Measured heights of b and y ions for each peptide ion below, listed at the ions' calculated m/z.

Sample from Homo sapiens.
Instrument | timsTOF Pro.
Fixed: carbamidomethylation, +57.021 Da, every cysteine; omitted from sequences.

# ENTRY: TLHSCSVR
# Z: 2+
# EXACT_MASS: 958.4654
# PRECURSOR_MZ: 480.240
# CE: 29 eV
M/Z	INTENSITY	label
274.19	8	y2
352.20	12	b3
361.22	25	y3
521.25	33	y4
599.26	11	b5
608.28	100	y5
745.34	91	y6
785.36	3	b7
858.43	3	y7

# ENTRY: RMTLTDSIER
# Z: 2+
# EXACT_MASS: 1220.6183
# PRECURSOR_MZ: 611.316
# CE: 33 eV
M/Z	INTENSITY	label
389.20	63	b3
504.28	47	y4
603.33	52	b5
718.36	100	b6
805.39	22	b7
833.44	16	y7
918.47	15	b8
934.48	50	y8
1047.51	41	b9
1065.52	39	y9

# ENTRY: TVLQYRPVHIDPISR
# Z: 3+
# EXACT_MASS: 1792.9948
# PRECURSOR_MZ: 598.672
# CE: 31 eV
M/Z	INTENSITY	label
294.16	19	y5^2
375.24	24	y3
419.23	6	y7^2
442.27	35	b4
472.29	90	y4
547.81	42	b9^2
587.31	50	y5
595.34	32	y10^2
605.33	25	b5
661.86	63	b11^2
676.88	16	y11^2
700.40	45	y6
740.90	36	y12^2
761.43	31	b6
797.45	100	y13^2
846.98	30	y14^2
957.55	16	b8
1033.58	28	y9
1322.72	22	b11

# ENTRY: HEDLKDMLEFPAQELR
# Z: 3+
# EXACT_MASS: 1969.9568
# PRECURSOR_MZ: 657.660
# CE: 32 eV
M/Z	INTENSITY	label
267.11	45	b2
288.20	11	y2
357.20	33	y6^2
369.67	11	b6^2
382.14	41	b3
417.25	46	y3
430.73	35	y7^2
435.19	22	b7^2
491.74	11	b8^2
495.22	33	b4
545.30	22	y4
551.80	16	y9^2
556.26	42	b9^2
616.34	40	y5
617.32	5	y10^2
623.31	23	b5
629.79	29	b10^2
678.32	35	b11^2
713.39	100	y6
738.34	18	b6
777.87	11	b13^2
795.42	37	y13^2
842.39	23	b14^2
860.46	29	y7
869.38	26	b7
917.46	13	y15^2
982.47	11	b8
989.51	11	y8
1102.59	11	y9
1111.51	12	b9
1258.58	5	b10

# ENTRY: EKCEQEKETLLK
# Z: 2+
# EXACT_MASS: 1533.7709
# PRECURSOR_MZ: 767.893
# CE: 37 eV
M/Z	INTENSITY	label
258.14	82	b2
474.33	63	y4
547.22	54	b4
603.37	100	y5
731.47	51	y6
804.32	14	b6
988.57	14	y8

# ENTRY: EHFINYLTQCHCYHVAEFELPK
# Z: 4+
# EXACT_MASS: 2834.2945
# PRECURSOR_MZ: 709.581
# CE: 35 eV
M/Z	INTENSITY	label
244.17	95	y2
267.11	36	b2
357.25	52	y3
414.18	52	b3
417.22	24	y7^2
459.23	10	b7^2
486.29	30	y4
527.26	46	b4
535.29	60	y9^2
616.82	42	y10^2
633.36	48	y5
641.30	65	b5
696.83	63	y11^2
722.33	11	b11^2
762.40	23	y6
765.36	29	y12^2
802.34	19	b12^2
804.37	100	b6
833.44	41	y7
845.38	47	y13^2
883.87	16	b13^2
909.41	61	y14^2
917.45	10	b7
932.51	8	y8
952.40	22	b14^2
959.93	42	y15^2
1016.47	33	y16^2
1037.46	9	b16^2
1069.57	34	y9
1098.01	45	y17^2
1155.03	20	y18^2

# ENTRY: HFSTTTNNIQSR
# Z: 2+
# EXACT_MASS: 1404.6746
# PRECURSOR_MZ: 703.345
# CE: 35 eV
M/Z	INTENSITY	label
285.13	100	b2
372.17	53	b3
390.21	59	y3
473.21	36	b4
574.26	88	b5
617.34	64	y5
675.31	68	b6
731.38	30	y6
789.35	53	b7
832.43	18	y7
903.40	30	b8
933.47	53	y8
1034.52	39	y9
1121.55	32	y10
1268.62	16	y11

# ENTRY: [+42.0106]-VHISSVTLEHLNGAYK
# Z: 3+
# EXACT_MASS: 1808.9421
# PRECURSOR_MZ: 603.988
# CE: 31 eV
M/Z	INTENSITY	label
552.28	53	y5
573.30	23	y10^2
666.35	28	y12^2
715.38	62	b13^2
750.89	56	b14^2
766.41	100	b7
879.49	37	b8
931.46	30	y8
1044.55	26	y9
1500.78	23	b14

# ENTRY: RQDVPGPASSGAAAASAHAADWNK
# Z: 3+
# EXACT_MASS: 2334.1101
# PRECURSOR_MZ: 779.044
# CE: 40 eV
M/Z	INTENSITY	label
261.16	35	y2
327.17	22	b6^2
375.70	28	b7^2
400.19	29	b3
411.22	41	b8^2
421.20	44	y7^2
447.24	61	y3
454.73	44	b9^2
456.72	5	y8^2
499.26	100	b4
500.24	17	y9^2
526.76	32	b11^2
535.75	31	y10^2
562.26	11	y4
562.28	46	b12^2
571.27	5	y11^2
596.32	23	b5
597.80	32	b13^2
606.79	15	y12^2
633.30	27	y5
633.32	24	b14^2
642.31	17	y13^2
653.34	39	b6
668.83	21	b15^2
704.34	32	y6
712.35	9	b16^2
714.34	12	y15^2
747.87	10	b17^2
757.85	11	y16^2
816.40	13	b18^2
821.43	23	b8
841.40	43	y7
841.90	30	y18^2
851.92	35	b19^2
887.43	10	b20^2
908.46	28	b9
912.43	24	y8
944.95	20	b21^2
968.47	18	y21^2
995.49	18	b10
999.46	22	y9
1037.99	14	b22^2
1052.51	33	b11
1070.50	22	y10
1095.01	21	b23^2
1123.55	17	b12
1141.54	27	y11
1194.59	12	b13
1212.58	21	y12
1340.63	11	y14
1494.73	29	b17

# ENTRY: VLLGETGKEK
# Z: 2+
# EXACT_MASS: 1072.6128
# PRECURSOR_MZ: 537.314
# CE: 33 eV
M/Z	INTENSITY	label
213.16	35	b2
276.16	25	y2
326.24	19	b3
383.27	26	b4
404.25	16	y3
461.27	19	y4
512.31	11	b5
562.32	43	y5
691.36	26	y6
748.38	100	y7
861.47	82	y8
927.51	14	b9
974.55	16	y9

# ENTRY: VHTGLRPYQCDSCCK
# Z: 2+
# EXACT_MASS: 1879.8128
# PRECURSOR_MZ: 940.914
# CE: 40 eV
M/Z	INTENSITY	label
307.14	100	y2
338.18	61	b3
467.17	35	y3
554.21	36	y4
664.39	48	b6
924.51	38	b8